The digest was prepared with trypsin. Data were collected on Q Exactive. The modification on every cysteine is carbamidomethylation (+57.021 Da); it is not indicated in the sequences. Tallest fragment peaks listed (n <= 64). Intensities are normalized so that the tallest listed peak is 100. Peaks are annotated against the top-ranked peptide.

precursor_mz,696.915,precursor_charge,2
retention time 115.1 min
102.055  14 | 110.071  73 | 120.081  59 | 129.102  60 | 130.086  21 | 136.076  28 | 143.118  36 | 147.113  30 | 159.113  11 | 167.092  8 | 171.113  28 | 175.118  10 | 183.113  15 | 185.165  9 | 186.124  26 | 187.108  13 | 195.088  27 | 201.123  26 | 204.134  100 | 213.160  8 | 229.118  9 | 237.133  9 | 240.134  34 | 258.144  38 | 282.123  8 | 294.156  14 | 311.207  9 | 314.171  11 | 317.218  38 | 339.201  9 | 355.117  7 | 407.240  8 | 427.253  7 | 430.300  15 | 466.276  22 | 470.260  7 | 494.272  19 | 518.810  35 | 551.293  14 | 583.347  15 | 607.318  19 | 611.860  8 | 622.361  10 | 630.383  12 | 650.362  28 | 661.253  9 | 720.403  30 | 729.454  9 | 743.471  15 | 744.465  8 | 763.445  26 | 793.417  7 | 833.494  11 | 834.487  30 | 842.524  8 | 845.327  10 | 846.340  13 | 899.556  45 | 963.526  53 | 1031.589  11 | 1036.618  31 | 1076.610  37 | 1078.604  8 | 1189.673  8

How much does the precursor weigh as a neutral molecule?
1391.815 Da = 2 × (m/z − 1.00728).

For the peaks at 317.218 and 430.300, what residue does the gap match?
The gap is 113.082, which matches leucine or isoleucine (L/I), residue mass 113.084.

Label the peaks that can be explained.
mz,ion
102.055,Imm-E
110.071,Imm-H
129.102,y1-18
130.086,y1-17
143.118,a2
147.113,y1
167.092,int. HG-28
171.113,b2
183.113,int. IS-18
185.165,int. VL-28
186.124,y2-18
187.108,y2-17
195.088,int. HG
201.123,int. IS
204.134,y2
213.160,int. VL
237.133,int. VH
240.134,b3-18
258.144,b3
294.156,int. VHG
314.171,int. LAE
317.218,y3
339.201,b4-18
407.240,int. HGVL
427.253,int. LAEL
430.300,y4
466.276,a5
494.272,b5
518.810,y10^2+
551.293,b6
611.860,y12^2+
630.383,y6
650.362,b7
743.471,y7
763.445,b8
834.487,b9
899.556,y9
963.526,b10
1036.618,y10
1076.610,b11

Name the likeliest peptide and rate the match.
GISVHGVLAELIGK
Match confidence: very high
Could also be: nothing close

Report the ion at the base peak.
m/z 204.134 = y2; the last 2 residues (GK), charge 1+.

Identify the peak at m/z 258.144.
Identity of m/z 258.144: b3 - the first 3 residues (GIS), charge 1+.